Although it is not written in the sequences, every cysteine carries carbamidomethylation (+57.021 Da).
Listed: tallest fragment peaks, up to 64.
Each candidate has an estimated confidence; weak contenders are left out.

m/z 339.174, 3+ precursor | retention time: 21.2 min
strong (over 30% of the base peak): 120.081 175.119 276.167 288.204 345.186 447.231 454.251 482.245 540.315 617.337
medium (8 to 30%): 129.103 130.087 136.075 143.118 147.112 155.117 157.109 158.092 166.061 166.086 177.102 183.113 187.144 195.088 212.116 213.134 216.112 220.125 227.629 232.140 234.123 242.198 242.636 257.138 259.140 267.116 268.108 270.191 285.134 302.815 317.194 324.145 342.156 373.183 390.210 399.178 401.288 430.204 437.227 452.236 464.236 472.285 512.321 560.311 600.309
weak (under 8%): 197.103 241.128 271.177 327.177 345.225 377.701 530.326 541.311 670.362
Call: GGFHGLGNTR
Est. probability: 99%
Mods: none
Theoretical neutral mass: 1014.4995 Da
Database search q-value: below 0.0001
Protein: GTPase Obg (obg, B4F2A8)
Protein's organism: Proteus mirabilis
Peak labels:
ion	m/z
immonium F	120.081
y1-H2O	157.109
y1-NH3	158.092
y1	175.119
a3	234.123
y2-NH3	259.140
y2	276.167
int(GFH)	342.156
y3-NH3	373.183
y7^2	377.701
y3	390.210
b4	399.178
y4-NH3	430.204
y4	447.231
y5	560.311
y6-NH3	600.309
y6	617.337

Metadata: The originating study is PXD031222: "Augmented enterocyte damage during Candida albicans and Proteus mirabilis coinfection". Species in the dataset: Candida albicans and Proteus mirabilis HI4320. Recorded for this sample: strain: HI4320; medium: KBM cell culture medium; treatment: none (unconditioned medium); time: 5 h. The digesting enzyme was trypsin. Spectra were acquired on Q Exactive HF.